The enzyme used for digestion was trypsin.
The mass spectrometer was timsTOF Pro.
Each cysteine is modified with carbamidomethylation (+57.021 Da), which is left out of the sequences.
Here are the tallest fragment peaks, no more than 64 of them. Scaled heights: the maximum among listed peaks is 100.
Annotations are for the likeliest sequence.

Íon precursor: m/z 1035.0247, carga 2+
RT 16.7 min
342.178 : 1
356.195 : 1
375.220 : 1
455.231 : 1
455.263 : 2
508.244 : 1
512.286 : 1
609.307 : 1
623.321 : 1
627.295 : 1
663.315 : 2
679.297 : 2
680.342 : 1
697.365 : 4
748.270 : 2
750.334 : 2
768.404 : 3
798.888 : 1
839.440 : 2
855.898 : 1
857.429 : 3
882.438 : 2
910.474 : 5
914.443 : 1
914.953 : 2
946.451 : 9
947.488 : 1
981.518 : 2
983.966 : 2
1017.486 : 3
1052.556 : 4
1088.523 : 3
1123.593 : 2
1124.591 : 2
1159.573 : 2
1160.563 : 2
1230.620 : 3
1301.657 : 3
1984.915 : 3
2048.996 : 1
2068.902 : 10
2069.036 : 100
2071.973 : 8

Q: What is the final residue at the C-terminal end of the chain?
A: K, that is, lysine.

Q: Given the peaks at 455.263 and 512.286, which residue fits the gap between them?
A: The peaks are 57.023 apart, matching glycine (G) with residue mass 57.021.

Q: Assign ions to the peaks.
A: {"y_7": 679.30, "y_8": 750.33, "y_10": 946.45, "y_11": 1017.49, "y_12": 1088.52, "y_13": 1159.57, "y_14": 1230.62, "y_15": 1301.66, "y_21++": 857.43, "y_22++": 914.44, "b_3": 356.20, "b_4": 455.26, "b_5": 512.29, "b_8": 697.37, "b_9": 768.40, "b_10": 839.44, "b_11": 910.47, "b_12": 981.52, "b_13": 1052.56, "b_14": 1123.59, "y_20-H2O++": 798.89, "b_7-NH3": 609.31, "b_8-NH3": 680.34, "precursor": 2069.04, "int. QNV": 342.18, "y_22++ isotope": 914.95, "b_14 isotope": 1124.59}

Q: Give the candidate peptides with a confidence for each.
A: LQNVGGGAAAAAAAPVAGDTGDSK
Reliability: 99%

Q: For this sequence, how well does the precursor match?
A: We calculate m/z 1035.0165, so the error is +7.9 ppm.

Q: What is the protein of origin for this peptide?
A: 60S acidic ribosomal protein P2, putative (PBANKA_0407700, A0A509AI60), residues 64 to 87.

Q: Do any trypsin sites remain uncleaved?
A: The peptide contains none.